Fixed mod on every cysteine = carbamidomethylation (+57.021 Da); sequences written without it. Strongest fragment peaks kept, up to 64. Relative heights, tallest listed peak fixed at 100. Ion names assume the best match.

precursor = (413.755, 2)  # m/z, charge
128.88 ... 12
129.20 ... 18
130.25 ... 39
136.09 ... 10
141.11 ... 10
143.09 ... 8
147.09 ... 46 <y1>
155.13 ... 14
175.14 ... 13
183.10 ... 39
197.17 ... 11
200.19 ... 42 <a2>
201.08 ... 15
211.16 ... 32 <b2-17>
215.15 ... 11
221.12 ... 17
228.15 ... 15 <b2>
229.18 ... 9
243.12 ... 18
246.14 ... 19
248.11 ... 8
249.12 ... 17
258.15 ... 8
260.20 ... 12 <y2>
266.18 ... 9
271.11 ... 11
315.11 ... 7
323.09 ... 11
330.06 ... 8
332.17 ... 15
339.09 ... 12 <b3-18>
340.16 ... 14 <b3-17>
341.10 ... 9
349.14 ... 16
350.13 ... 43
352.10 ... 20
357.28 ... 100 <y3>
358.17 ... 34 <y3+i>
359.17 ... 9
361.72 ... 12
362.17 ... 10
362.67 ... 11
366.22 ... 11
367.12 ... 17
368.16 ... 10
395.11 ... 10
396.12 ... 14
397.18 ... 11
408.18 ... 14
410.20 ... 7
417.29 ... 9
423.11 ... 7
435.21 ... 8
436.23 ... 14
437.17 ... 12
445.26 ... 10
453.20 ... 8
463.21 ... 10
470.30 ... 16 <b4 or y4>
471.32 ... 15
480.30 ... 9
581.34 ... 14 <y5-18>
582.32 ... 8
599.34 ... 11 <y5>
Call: NLEIPIK - 0.95 / NIELPLK - 0.05
Leucine and isoleucine cannot be told apart here.
Mods: none
Elemental formula: C38H67N9O11
Calculated mass: 825.4960 Da
Explained intensity: 34%
Cleavages seen: 4 of 6
Precursor neutral mass: 825.495 Da
Stretches of unproven order: N1-L2, E3-I4

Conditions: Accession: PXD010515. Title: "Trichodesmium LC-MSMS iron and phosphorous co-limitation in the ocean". This sample is of Trichodesmium erythraeum IMS101 origin. The sample: strain: IMS101. Proteins were digested with trypsin. Instrument of acquisition: Orbitrap Fusion. Low-resolution MS/MS; allow 0.5 m/z on fragment masses.